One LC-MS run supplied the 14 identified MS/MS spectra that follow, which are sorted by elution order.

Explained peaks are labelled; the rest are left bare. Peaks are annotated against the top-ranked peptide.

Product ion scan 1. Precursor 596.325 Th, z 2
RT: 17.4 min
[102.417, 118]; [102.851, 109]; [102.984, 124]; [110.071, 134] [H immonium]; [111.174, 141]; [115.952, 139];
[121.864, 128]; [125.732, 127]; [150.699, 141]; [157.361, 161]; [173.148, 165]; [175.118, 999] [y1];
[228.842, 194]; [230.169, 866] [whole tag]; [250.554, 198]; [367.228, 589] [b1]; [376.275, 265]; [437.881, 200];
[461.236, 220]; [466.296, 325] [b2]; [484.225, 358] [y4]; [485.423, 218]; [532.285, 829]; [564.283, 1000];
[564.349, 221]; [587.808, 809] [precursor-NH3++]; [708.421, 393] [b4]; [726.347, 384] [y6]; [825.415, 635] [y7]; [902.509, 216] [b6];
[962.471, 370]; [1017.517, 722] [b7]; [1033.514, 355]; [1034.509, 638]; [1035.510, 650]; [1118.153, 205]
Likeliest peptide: (+229.16)-HVLEGHDR
Probability correct: 99%
Share of listed intensity explained: 48%
Bonds covered: 5 of 7
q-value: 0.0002

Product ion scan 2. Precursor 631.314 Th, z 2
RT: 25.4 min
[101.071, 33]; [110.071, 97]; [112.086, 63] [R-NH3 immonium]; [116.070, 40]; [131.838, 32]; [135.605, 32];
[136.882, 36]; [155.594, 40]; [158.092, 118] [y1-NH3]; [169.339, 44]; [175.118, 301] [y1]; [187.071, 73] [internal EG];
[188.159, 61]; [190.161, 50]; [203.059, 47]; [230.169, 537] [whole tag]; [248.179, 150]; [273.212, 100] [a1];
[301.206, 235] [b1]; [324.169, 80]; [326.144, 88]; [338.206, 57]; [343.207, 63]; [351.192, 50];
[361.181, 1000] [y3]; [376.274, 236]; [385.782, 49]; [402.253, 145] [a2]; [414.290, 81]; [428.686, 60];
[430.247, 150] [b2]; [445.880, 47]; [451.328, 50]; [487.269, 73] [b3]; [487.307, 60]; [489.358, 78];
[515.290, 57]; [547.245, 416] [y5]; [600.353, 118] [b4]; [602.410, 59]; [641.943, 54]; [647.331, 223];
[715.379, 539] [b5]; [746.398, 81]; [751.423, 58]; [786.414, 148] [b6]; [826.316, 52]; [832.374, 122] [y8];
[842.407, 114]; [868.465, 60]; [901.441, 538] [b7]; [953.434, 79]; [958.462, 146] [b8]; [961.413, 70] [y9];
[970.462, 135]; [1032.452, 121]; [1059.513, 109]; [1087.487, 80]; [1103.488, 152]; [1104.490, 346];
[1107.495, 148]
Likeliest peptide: (+229.16)-AEGLDADGER
Probability correct: 99%
Share of listed intensity explained: 58%
Bonds covered: 9 of 9
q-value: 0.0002

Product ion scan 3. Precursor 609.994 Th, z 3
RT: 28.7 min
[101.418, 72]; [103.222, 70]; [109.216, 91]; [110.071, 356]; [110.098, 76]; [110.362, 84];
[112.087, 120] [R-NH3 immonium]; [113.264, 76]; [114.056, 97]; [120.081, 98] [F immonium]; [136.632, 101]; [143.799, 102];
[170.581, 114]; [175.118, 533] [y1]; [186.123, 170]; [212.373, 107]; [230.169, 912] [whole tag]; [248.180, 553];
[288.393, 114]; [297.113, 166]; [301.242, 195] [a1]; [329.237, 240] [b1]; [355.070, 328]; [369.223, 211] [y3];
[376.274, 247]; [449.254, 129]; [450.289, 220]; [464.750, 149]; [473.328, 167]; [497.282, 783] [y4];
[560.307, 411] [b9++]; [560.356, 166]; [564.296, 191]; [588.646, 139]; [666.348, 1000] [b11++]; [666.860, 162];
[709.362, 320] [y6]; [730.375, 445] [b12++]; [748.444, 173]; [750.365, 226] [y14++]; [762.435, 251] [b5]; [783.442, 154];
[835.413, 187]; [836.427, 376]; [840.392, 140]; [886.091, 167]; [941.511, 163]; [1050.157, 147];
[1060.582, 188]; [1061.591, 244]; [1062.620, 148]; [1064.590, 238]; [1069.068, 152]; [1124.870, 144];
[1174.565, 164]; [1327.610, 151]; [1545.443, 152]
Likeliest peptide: (+229.16)-VQAFSGSGRPDQPPR
Probability correct: 90%
Share of listed intensity explained: 44%
Bonds covered: 6 of 14
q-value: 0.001

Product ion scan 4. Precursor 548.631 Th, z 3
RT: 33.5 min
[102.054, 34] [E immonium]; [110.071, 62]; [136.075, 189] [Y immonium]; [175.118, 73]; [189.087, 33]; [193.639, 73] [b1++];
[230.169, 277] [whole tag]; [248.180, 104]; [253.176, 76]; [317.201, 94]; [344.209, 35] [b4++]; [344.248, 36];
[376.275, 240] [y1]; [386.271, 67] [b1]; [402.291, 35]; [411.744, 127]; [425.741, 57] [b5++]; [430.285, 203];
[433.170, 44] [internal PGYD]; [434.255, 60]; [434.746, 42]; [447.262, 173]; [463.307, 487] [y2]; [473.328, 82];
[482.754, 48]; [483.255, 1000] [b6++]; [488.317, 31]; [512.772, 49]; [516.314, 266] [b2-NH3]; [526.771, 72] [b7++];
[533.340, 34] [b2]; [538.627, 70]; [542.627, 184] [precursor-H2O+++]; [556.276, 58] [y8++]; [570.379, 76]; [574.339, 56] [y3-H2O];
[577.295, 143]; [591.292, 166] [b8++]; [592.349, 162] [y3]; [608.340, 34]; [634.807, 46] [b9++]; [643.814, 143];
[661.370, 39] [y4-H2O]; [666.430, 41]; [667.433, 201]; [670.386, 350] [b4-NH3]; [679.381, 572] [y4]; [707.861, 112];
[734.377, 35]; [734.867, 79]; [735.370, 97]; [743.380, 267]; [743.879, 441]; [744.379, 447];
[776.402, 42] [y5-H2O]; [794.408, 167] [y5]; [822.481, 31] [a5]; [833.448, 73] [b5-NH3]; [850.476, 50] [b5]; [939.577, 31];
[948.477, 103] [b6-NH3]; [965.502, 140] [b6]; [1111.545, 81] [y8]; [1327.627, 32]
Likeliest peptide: (+229.16)-RFPGYDSESK(+229.16)
Probability correct: 99%
Share of listed intensity explained: 59%
Bonds covered: 8 of 9
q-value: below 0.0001

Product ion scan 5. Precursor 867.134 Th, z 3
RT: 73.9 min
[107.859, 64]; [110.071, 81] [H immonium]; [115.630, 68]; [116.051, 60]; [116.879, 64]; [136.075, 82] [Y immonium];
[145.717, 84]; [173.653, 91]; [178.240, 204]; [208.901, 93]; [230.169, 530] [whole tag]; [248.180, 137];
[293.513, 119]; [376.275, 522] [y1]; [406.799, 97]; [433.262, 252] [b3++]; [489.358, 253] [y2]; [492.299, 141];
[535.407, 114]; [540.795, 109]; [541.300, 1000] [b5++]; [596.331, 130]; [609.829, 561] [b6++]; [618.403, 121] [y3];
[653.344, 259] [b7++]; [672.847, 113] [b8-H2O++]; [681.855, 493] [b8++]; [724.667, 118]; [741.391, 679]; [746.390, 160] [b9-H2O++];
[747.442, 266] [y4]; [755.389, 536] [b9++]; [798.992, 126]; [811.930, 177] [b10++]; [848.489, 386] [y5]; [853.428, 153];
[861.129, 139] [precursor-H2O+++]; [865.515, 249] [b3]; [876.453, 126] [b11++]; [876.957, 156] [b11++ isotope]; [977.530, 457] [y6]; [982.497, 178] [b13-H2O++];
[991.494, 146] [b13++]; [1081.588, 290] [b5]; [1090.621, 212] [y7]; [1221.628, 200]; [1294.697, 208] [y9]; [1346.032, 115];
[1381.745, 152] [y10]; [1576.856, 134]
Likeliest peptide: (+229.16)-K(+229.16)YDTDHSGFIETEELK(+229.16)
Probability correct: 99%
Share of listed intensity explained: 72%
Bonds covered: 12 of 15
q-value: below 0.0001

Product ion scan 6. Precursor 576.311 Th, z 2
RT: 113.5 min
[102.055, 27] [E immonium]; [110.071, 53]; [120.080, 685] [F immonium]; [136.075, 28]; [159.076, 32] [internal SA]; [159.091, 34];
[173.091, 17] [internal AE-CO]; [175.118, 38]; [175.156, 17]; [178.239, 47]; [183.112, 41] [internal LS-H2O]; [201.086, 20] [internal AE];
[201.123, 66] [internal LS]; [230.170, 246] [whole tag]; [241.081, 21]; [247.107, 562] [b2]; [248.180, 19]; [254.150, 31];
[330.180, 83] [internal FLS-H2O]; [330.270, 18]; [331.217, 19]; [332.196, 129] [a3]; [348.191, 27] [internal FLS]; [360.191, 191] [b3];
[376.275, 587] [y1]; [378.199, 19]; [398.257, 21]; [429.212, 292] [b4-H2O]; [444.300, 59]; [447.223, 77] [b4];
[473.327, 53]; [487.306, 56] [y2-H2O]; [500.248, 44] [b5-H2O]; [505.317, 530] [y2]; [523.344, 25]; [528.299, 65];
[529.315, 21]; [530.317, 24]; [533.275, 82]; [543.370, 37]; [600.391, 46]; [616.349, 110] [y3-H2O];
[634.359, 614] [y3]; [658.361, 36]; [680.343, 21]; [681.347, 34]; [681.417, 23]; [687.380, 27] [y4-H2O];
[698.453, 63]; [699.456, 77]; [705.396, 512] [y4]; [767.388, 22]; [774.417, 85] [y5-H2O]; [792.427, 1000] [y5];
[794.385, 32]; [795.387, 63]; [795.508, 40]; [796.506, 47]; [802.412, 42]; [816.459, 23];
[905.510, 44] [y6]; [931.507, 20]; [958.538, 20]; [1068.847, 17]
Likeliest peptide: (+42.01)-GFLSAEEK(+229.16)
Probability correct: 99%
Share of listed intensity explained: 82%
Bonds covered: 6 of 7
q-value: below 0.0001

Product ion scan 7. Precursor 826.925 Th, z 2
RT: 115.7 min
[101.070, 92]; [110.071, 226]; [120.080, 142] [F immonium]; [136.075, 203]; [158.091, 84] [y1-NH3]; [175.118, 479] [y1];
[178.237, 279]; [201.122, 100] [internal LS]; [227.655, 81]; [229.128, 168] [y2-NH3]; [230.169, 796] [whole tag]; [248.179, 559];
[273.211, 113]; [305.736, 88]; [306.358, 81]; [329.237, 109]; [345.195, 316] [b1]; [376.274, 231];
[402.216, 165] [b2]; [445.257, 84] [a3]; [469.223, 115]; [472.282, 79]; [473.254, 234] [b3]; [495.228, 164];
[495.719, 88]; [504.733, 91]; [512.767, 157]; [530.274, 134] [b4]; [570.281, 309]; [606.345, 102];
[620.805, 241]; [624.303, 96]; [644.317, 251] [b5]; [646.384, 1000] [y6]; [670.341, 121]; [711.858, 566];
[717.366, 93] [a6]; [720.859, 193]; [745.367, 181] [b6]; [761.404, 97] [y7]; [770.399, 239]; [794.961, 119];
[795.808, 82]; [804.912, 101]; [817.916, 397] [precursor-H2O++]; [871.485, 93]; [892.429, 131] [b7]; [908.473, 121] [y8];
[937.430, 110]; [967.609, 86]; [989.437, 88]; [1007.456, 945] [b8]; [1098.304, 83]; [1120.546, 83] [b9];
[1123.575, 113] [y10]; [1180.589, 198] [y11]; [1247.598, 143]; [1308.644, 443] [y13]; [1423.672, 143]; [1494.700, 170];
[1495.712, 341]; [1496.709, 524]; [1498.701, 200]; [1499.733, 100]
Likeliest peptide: (+229.16)-DGAGNTFDLSSLAR
Probability correct: 99%
Share of listed intensity explained: 49%
Bonds covered: 10 of 13
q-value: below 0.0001

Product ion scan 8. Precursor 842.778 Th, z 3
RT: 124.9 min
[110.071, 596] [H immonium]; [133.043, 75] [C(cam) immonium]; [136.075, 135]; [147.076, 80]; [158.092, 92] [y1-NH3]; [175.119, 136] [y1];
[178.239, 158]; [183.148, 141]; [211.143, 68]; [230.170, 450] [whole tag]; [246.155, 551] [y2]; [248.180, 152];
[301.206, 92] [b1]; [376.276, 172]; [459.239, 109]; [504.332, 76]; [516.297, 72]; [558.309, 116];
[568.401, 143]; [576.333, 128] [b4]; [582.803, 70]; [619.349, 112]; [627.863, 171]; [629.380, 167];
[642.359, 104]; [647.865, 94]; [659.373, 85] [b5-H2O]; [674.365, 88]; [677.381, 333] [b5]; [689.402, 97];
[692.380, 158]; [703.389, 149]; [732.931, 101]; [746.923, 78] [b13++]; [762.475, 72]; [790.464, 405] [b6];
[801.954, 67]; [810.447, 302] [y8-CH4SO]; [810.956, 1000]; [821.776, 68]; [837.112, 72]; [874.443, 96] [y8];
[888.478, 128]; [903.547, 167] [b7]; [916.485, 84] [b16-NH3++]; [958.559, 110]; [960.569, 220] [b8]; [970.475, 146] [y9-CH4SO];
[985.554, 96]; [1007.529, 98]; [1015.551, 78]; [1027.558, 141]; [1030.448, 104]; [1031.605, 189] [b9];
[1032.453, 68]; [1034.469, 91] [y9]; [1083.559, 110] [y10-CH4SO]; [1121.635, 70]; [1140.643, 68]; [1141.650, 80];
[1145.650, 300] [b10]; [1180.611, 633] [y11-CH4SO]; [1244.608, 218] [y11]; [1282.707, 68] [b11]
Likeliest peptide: (+229.16)-AAGFTILGANHPIC(+57.02)PVM(+15.99)LGDAR
Probability correct: 99%
Share of listed intensity explained: 53%
Bonds covered: 13 of 21
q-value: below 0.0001

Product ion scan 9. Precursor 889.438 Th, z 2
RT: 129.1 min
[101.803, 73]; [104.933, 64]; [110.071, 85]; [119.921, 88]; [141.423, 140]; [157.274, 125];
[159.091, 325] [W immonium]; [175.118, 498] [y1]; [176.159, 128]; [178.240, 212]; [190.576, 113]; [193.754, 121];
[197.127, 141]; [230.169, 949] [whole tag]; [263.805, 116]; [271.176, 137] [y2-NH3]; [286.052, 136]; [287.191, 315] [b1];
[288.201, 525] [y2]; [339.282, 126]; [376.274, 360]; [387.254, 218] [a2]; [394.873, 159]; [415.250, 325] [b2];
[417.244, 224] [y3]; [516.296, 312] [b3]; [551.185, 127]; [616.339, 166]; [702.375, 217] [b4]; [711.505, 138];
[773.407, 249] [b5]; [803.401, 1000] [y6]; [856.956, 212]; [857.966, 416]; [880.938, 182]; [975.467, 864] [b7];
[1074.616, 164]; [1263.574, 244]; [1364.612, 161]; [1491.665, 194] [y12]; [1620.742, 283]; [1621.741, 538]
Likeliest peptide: (+229.16)-GQTWASDWAEELR
Probability correct: 99%
Share of listed intensity explained: 57%
Bonds covered: 9 of 12
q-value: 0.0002

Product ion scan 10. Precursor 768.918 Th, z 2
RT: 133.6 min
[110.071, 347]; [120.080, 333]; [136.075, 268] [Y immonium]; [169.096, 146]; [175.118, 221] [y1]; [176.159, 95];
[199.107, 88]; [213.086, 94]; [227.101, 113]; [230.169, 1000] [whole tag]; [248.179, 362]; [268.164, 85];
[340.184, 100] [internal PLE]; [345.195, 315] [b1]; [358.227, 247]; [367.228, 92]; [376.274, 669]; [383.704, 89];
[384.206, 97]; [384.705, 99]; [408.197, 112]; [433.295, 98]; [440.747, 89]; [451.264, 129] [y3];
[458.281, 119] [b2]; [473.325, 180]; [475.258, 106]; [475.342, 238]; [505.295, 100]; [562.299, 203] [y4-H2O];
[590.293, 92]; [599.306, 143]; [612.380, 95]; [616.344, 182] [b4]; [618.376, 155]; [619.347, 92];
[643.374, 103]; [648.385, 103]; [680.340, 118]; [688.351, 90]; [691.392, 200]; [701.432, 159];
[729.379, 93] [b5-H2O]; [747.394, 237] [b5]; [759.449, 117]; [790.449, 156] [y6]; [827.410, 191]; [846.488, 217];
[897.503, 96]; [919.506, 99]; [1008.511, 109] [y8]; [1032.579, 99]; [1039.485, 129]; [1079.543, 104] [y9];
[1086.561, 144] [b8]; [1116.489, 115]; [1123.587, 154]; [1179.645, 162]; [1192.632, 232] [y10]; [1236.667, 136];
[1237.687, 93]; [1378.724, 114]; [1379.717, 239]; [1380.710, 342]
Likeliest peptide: (+229.16)-DIASMPLELYR
Probability correct: 99%
Share of listed intensity explained: 32%
Bonds covered: 7 of 10
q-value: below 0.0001
Looks chimeric with: (+229.16)-QFLEVWEK(+229.16) (2+), giving y1 (376.27) | b2 (505.30) | b3 (618.38) | y3 (691.39) | b5 (846.49) | y5 (919.51) | y6 (1032.58)

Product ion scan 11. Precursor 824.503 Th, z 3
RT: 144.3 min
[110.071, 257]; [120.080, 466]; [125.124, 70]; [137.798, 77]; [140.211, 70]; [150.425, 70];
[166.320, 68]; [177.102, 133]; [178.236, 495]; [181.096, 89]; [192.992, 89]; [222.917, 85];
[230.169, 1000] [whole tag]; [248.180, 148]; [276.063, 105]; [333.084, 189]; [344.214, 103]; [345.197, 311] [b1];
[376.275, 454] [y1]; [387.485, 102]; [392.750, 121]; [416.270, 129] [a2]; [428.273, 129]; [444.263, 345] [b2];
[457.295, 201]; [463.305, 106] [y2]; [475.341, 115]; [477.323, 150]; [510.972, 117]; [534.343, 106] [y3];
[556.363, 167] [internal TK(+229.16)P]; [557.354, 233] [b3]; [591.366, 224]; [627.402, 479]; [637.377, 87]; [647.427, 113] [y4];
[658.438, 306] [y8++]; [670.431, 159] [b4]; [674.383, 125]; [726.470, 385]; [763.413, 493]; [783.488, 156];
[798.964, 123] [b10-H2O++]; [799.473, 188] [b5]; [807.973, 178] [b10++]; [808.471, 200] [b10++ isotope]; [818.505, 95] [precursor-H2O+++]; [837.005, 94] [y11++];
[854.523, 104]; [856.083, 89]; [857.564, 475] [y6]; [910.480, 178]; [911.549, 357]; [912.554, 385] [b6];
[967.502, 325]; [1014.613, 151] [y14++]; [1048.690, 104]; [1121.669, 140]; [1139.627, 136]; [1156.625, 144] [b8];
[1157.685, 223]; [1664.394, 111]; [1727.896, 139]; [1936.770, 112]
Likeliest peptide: (+229.16)-DVIIEIEDTK(+229.16)PLLASK(+229.16)
Probability correct: 99%
Share of listed intensity explained: 42%
Bonds covered: 12 of 15
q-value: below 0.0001

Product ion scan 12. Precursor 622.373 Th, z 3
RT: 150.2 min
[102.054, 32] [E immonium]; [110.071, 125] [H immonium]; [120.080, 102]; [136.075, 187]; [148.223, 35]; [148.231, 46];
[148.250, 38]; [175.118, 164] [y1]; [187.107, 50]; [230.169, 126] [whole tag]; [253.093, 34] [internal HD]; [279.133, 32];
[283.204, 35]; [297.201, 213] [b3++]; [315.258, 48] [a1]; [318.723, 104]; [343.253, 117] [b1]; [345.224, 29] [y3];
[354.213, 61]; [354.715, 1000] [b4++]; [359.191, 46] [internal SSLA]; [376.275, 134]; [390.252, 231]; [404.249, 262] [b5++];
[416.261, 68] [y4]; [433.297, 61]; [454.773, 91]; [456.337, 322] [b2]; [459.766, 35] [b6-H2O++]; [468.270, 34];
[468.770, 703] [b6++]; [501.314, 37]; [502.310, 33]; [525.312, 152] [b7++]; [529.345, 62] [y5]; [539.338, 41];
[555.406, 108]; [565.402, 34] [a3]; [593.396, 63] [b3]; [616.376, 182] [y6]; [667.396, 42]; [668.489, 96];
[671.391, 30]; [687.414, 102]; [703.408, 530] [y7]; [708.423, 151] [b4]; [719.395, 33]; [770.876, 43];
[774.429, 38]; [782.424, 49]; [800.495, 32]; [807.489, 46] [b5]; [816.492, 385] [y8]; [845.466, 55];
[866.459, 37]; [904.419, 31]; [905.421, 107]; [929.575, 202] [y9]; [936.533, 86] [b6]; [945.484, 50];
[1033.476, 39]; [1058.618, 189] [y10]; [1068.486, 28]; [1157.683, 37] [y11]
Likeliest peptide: (+229.16)-ILHDVELLSSLAVAR
Probability correct: 99%
Share of listed intensity explained: 71%
Bonds covered: 13 of 14
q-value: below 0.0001

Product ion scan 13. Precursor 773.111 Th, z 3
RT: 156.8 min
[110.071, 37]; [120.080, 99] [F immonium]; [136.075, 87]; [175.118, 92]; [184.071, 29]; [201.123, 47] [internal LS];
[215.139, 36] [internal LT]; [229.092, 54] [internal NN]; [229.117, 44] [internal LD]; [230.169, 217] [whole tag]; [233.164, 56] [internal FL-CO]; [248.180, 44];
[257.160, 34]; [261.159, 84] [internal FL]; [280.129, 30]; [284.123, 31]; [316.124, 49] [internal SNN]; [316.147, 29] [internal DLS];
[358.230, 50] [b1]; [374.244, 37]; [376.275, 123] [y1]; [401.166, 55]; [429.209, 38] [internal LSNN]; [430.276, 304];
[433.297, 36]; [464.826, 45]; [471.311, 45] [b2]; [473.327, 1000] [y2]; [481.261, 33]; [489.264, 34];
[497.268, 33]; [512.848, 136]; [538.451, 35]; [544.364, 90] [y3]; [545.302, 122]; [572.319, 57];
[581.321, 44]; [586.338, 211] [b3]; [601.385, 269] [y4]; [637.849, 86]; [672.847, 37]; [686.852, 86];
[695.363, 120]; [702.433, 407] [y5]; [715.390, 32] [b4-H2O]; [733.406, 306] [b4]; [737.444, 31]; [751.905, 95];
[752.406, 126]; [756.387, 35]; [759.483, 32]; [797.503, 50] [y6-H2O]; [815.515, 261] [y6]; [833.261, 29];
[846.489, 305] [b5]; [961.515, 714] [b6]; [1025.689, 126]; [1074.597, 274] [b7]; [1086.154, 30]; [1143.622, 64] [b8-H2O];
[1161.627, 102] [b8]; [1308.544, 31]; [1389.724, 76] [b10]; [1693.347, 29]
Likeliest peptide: (+229.16)-QLDFLDLSNNLLTGAPK(+229.16)
Probability correct: 99%
Share of listed intensity explained: 70%
Bonds covered: 15 of 16
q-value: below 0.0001

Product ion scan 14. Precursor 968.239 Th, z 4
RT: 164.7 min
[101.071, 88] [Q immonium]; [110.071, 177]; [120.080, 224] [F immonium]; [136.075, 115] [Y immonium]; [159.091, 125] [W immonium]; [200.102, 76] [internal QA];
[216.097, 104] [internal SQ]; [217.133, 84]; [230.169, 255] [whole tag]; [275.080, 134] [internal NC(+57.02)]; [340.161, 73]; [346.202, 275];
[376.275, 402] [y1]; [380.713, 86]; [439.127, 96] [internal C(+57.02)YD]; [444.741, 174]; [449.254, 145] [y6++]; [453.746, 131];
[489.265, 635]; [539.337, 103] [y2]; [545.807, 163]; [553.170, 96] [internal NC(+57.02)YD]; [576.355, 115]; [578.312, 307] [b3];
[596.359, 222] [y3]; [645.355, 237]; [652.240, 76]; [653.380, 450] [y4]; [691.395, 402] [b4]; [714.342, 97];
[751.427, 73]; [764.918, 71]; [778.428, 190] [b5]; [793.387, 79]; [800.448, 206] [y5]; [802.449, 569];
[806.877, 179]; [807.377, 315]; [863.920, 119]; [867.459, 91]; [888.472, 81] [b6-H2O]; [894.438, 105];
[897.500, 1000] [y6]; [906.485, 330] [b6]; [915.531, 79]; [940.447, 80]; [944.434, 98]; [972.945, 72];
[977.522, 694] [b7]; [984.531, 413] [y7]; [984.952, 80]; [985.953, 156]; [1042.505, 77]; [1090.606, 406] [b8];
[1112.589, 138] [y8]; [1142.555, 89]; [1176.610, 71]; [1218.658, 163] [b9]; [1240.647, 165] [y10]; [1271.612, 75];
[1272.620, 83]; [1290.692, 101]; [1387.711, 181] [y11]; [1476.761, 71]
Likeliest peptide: (+229.16)-ANYLSQALQAGTVWVNC(+57.02)YDVFGAQSPFGGYK(+229.16)
Probability correct: 99%
Share of listed intensity explained: 59%
Bonds covered: 17 of 30
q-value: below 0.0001
Looks chimeric with: (+229.16)-EFSAETFTFHADLC(+57.02)TLPEAEK(+229.16) (3+), giving y3 (576.36) | b5 (793.39) | y5 (802.45) | b6 (894.44) | y6 (915.53) | b8 (1142.56) | y8 (1176.61)

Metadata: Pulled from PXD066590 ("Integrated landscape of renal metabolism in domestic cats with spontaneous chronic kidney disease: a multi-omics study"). Origin (species): Felis catus. Experimental condition: material: kidney cortex. Digest: trypsin. The instrument used was Orbitrap Fusion Lumos.